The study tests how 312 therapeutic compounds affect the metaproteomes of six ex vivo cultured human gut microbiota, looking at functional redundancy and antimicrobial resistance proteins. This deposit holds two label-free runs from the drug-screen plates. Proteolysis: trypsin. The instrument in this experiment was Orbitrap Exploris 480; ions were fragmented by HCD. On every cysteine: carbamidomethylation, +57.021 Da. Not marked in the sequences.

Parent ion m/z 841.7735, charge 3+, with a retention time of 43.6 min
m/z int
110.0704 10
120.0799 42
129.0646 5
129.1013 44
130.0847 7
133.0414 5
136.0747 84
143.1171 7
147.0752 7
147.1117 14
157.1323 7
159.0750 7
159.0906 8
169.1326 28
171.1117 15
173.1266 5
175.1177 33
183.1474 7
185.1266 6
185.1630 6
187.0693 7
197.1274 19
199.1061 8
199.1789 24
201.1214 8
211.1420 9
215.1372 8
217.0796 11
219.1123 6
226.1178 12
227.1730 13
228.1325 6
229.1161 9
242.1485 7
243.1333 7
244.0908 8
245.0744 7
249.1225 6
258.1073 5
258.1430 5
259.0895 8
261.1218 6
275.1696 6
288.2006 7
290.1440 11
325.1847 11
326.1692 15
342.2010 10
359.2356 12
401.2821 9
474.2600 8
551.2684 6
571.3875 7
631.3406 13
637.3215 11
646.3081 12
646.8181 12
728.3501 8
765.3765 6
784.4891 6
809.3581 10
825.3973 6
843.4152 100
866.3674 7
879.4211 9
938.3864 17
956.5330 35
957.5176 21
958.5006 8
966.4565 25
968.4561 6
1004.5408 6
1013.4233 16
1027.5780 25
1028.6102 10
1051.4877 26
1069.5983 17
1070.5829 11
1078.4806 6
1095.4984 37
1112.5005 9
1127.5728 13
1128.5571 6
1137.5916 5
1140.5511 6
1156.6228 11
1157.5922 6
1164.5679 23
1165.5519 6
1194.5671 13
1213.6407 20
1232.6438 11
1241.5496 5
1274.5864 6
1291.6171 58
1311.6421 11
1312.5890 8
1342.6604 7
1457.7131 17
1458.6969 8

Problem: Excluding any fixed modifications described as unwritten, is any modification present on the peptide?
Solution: No modification to report.

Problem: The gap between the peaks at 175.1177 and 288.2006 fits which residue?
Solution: For a gap of 113.0829, the match is leucine or isoleucine (L/I), with residue mass 113.0841.

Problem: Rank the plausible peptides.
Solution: EVKPQVFAGLYPVESNQYDALR
Confidence: 0.90
Other candidates: none close

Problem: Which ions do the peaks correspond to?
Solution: {"175.1177": "y1", "288.2006": "y2", "359.2356": "y3", "474.2600": "y4", "637.3215": "y5", "765.3765": "y6", "879.4211": "y7", "966.4565": "y8", "1095.4984": "y9", "1194.5671": "y10", "1291.6171": "y11", "646.3081": "y11²⁺", "229.1161": "b2", "1069.5983": "b10", "1232.6438": "b11", "1078.4806": "y9-NH3", "1274.5864": "y11-NH3", "201.1214": "a2", "242.1485": "int(AGL)", "325.1847": "int(PQV)", "326.1692": "int(PVE)", "120.0799": "imm. F", "136.0747": "imm. Y"}

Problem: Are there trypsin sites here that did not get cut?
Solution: Missed sites: 0.